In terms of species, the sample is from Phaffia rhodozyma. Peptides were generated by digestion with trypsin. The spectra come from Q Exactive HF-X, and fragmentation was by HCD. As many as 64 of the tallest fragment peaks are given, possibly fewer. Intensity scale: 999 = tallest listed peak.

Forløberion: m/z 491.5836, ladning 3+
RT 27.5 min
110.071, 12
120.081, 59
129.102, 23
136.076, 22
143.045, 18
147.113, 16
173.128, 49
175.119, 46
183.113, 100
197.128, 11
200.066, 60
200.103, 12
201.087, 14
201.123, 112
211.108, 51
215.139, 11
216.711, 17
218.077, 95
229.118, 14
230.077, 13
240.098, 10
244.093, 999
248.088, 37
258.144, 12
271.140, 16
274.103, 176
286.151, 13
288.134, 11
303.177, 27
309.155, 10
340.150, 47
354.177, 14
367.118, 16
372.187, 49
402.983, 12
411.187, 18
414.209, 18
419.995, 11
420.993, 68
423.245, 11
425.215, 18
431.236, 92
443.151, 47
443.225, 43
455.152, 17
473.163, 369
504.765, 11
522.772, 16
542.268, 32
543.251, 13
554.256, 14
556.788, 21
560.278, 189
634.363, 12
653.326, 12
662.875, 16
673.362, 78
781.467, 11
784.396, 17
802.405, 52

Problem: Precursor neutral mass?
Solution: 1471.729 Da, calculated as (m/z − 1.00728) × 3.

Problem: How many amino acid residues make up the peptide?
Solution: Residue count: 11.

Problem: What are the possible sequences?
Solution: EVEAK(gg)EIEQQR 99%

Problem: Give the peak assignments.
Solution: y1+ at 175.119, y2+ at 303.177, y3+ at 431.236, y4+ at 560.278, y5+ at 673.362, y6+ at 802.405, y7++ at 522.772, b2+ at 229.118, y2-NH3+ at 286.151, y3-NH3+ at 414.209, y4-H2O+ at 542.268, y4-NH3+ at 543.251, y6-H2O+ at 784.396, b2-H2O+ at 211.108, b3-H2O+ at 340.150, b4-H2O+ at 411.187, b5-H2O+ at 653.326, a2+ at 201.123, internal-EAK(gg)-H2O at 425.215, internal-EAK(gg) at 443.225

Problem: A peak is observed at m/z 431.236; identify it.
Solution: The peak at m/z 431.236 is y3+: the last 3 residues (QQR), charge 1+.

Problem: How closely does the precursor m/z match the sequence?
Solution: The mass error is +1.5 ppm, as the calculated m/z is 491.5828.

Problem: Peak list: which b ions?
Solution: b2.